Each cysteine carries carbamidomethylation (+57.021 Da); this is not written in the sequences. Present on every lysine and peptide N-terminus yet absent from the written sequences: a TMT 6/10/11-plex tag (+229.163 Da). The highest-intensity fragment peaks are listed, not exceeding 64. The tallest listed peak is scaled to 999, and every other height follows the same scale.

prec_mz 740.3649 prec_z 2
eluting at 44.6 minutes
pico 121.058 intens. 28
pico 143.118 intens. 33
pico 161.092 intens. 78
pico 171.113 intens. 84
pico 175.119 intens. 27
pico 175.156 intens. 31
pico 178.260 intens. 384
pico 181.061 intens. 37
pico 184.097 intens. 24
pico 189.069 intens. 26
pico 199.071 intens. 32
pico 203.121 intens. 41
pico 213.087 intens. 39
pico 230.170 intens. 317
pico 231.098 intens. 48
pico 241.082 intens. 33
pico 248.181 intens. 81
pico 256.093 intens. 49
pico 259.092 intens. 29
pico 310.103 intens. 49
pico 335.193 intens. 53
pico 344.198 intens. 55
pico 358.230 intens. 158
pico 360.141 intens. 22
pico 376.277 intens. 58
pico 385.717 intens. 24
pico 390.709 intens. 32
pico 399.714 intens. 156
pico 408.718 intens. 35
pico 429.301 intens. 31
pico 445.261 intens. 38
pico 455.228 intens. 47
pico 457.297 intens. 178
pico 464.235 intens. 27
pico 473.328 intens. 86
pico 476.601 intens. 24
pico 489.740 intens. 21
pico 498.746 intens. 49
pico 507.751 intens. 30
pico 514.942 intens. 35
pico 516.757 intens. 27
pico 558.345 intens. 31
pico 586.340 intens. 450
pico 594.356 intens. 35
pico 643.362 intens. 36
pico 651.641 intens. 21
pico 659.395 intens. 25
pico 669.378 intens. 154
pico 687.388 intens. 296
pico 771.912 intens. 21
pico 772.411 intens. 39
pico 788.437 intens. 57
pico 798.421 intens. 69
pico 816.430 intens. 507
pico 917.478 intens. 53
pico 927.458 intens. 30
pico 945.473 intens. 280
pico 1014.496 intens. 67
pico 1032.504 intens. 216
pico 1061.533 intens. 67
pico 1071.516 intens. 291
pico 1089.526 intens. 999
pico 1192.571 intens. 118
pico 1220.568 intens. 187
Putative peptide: QVETEESGMVAA (almost certain)
Modified residues: only the fixed ones
Chemical formula: C58[13C]4H103N14[15N]O24S
Theoretical neutral mass: 1478.7126 Da
Order taken from the database: none
Matched peaks:
143.118  int(VA-28)
161.092  y2
171.113  int(VA)
189.069  int(GM)
213.087  int(ET-18)
230.170  whole tag
231.098  int(ET)
241.082  int(EE-18)
259.092  int(EE)
358.230  b1
360.141  int(ETE)
429.301  a2
457.297  b2
558.345  a3
586.340  b3
659.395  a4
669.378  b4-18
687.388  b4
788.437  a5
798.421  b5-18
816.430  b5
917.478  a6
927.458  b6-18
945.473  b6
1014.496  b7-18
1032.504  b7
1061.533  a8
1071.516  b8-18
1089.526  b8
1192.571  a9
1220.568  b9

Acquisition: Sample: Cricetulus griseus. Sample details: tmt channels: CHO-K1-IgG cells, CHL-YN-IgG cells, lung tissue (triplicates); fraction: 23. The digestion used trypsin. Instrument: Orbitrap Fusion Lumos, HCD.